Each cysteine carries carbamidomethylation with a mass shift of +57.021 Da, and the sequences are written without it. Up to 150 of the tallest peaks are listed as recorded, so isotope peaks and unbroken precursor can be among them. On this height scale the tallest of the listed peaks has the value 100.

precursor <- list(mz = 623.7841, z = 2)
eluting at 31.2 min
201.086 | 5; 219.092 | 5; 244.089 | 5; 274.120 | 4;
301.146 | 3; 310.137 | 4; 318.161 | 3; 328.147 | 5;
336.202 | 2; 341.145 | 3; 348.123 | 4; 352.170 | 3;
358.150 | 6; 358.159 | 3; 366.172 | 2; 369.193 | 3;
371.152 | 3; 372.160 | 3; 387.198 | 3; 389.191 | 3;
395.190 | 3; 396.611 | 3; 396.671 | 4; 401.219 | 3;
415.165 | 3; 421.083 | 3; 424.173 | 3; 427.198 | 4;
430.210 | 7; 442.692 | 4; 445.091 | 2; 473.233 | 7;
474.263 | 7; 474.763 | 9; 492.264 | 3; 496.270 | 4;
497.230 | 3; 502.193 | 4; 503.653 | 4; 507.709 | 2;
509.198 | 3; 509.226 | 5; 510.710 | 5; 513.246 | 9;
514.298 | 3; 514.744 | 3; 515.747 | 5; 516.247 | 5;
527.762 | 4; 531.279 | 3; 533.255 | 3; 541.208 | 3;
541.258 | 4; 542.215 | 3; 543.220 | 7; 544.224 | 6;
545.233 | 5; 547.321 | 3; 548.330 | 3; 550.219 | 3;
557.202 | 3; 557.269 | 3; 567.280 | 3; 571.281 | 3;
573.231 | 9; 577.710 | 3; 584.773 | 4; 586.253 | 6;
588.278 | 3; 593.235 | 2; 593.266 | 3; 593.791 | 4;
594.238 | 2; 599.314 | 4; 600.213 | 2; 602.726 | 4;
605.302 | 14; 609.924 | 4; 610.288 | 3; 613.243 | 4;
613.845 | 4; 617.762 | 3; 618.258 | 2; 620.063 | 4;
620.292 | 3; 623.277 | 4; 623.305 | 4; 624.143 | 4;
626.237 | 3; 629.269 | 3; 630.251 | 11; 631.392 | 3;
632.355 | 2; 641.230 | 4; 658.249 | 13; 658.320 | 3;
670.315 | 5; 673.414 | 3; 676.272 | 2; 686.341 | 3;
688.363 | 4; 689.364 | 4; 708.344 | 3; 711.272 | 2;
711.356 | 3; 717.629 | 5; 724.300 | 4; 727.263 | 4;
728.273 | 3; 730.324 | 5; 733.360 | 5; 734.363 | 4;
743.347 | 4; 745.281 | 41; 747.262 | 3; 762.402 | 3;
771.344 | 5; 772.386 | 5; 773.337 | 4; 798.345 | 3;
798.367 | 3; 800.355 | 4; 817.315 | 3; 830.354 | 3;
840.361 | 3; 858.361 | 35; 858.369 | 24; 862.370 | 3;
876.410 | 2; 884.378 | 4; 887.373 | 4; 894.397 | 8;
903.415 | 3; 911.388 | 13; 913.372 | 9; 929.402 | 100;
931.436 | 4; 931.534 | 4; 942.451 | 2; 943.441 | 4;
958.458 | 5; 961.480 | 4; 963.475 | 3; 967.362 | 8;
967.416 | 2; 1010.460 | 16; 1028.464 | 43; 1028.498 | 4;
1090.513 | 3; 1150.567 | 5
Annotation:
m/z 201.086: y2-H2O
m/z 318.161: y3
m/z 371.152: b4
m/z 415.165: internal PGEM
m/z 502.193: b5
m/z 541.208: b6-H2O
m/z 543.220: internal PGEMGA
m/z 630.251: b7
m/z 727.263: b8-H2O
m/z 728.273: b8-H2O isotope
m/z 745.281: b8
m/z 840.361: b9-H2O
m/z 858.369: b9
m/z 876.410: y9
m/z 911.388: b10-H2O
m/z 929.402: b10
m/z 1010.460: b11-H2O
m/z 1028.464: b11
Best candidate: SPGEMGADIAVAE [almost certain, 99%]
Formula: C51H83N13O21S
Calculated monoisotopic mass: 1245.5547 Da
Precursor error: -0.9 ppm
Matched intensity: 34%
Cleavages seen: 7 of 12
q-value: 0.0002
From protein: Probable glycine dehydrogenase (decarboxylating) subunit 1 (gcvPA, B8H4V4)
Termini: one end was not made by the enzyme
Stretches of unproven order: S1-E4, G6-A7, A12-E13

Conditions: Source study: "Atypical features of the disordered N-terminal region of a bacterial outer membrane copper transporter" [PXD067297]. The material is from Caulobacter vibrioides NA1000. Protease: trypsin. MS used: timsTOF Pro.